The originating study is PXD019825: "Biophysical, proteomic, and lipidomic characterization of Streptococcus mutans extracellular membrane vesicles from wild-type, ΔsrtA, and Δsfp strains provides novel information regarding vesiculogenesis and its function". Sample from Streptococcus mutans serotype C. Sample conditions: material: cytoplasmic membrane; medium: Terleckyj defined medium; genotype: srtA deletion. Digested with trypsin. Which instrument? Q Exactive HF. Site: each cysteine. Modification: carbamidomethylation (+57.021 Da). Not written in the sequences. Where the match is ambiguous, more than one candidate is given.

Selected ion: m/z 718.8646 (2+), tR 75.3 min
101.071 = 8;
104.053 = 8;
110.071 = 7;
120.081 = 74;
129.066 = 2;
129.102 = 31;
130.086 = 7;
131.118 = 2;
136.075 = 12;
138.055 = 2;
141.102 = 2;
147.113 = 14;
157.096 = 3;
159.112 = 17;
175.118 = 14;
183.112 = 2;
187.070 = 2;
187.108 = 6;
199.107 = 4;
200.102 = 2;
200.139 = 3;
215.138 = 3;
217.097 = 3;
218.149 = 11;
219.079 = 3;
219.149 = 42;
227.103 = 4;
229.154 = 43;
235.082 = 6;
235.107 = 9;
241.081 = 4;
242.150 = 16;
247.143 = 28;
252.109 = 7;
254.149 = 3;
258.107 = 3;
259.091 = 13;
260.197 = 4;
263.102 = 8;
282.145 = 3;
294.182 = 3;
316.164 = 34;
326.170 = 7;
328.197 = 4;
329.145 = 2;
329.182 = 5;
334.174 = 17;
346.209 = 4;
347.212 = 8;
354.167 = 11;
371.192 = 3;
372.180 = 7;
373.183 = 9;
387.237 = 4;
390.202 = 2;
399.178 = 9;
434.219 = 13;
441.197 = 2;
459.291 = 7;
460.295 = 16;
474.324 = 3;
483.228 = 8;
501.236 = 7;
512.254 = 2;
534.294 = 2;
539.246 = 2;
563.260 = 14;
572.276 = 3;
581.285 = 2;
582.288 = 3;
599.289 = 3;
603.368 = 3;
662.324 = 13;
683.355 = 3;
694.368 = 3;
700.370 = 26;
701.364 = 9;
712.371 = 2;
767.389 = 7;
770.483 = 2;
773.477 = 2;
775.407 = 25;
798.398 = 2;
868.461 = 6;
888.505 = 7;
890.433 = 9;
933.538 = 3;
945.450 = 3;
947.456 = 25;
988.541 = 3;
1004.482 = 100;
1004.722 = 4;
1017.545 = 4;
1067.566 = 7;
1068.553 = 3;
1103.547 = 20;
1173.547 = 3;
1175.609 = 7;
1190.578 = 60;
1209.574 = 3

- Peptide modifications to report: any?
  Modifications to report: none.

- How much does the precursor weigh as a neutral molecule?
  1435.715 Da, from (m/z − 1.00728) × 2.

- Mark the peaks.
  175.118 y1 | 434.219 y3 | 563.260 y4 | 890.433 y7 | 947.456 y8 | 1004.482 y9 | 1103.547 y10 | 1190.578 y11 | 247.143 b2 | 334.174 b3 | 1173.547 y11-NH3 | 316.164 b3-H2O | 219.149 a2 | 129.102 internal VG-CO | 157.096 internal VG | 159.112 internal SV-CO | 187.108 internal SV | 217.097 internal FS-H2O | 235.107 internal FS | 329.145 internal VGGD | 101.071 imm Q | 104.053 imm M | 120.081 imm F

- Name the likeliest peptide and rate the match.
  VFSVGGDLVEMQR (99%)
Probable co-eluting peptide: NHFLSLVGMSPEETHTILK, charge 3, m/z 718.37; its peaks: 147.113 y1 | 252.109 b2 | 260.197 y2 | 399.178 b3 | 474.324 y4 | 599.289 b5 | 712.371 b6 | 868.461 b8 | 1067.566 y9